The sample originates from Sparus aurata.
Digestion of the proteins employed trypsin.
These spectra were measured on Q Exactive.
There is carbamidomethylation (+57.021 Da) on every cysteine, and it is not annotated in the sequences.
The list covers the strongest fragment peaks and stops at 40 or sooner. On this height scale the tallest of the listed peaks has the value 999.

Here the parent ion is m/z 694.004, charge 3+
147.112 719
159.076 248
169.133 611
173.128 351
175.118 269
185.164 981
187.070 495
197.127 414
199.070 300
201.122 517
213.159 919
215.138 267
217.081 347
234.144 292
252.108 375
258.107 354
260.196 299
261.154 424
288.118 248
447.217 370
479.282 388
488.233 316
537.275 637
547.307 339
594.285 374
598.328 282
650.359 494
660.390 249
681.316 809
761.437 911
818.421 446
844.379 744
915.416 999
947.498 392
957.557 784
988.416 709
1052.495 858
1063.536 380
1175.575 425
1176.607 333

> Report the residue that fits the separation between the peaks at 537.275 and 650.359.
That is a gap of 113.084, so it matches leucine or isoleucine (L/I) (residue mass 113.084).

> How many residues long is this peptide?
Number of residues: 19.

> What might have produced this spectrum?
NHTLALTEDGIAYSFGENK
Certainty: 0.99
Alternatives: -

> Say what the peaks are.
y1 147.112; b2 252.108; y2 261.154; y4 447.217; b5 537.275; y5 594.285; b6 650.359; y6 681.316; y7 844.379; y8 915.416; b10 1052.495

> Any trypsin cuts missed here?
No.

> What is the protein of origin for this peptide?
Regulator of chromosome condensation 2 (RCC2, A0A671VEK8), residues 194 to 212.

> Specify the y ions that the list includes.
y1, y2, y4, y5, y6, y7 and y8.

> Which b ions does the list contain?
b2, b5, b6 and b10.